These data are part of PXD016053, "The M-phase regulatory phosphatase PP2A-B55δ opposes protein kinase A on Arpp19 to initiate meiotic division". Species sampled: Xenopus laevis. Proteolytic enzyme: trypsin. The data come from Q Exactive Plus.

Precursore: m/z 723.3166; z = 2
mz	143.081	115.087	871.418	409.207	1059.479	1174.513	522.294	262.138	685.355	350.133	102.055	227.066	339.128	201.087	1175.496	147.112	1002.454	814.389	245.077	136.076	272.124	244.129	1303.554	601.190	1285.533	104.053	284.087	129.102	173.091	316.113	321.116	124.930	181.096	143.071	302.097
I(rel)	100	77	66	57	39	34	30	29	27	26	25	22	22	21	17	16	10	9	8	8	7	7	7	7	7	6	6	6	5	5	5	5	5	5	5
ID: AAEDGMGEYLFDK
Posterior probability: 0.99
Also possible: none close
PTMs: none | Elemental formula: C63H92N14O23S | Calculated monoisotopic mass: 1444.6180 Da | Intensity explained: 91% | Backbone bonds with an ion: 11 of 12 | Protein: Ferritin (MGC53066, Q7ZWW3) | Position in protein: 159-171 | Residues whose order the peaks leave open: none
Fragment matches: 143.081: b2, 115.087: a2, 871.418: y7, 409.207: y3, 1059.479: y9, 1174.513: y10, 522.294: y4, 262.138: y2, 685.355: y5, 350.133: int. GEY, 102.055: imm(E), 227.066: int. ED-H2O, 201.087: int. AE, 147.112: y1, 1002.454: y8, 814.389: y6, 245.077: int. ED, 136.076: imm(Y), 272.124: b3, 244.129: a3, 1303.554: y11, 1285.533: y11-H2O, 104.053: imm(M), 284.087: int. EDG-H2O, 129.102: y1-H2O, 173.091: int. AE-CO, 316.113: int. AED, 302.097: int. EDG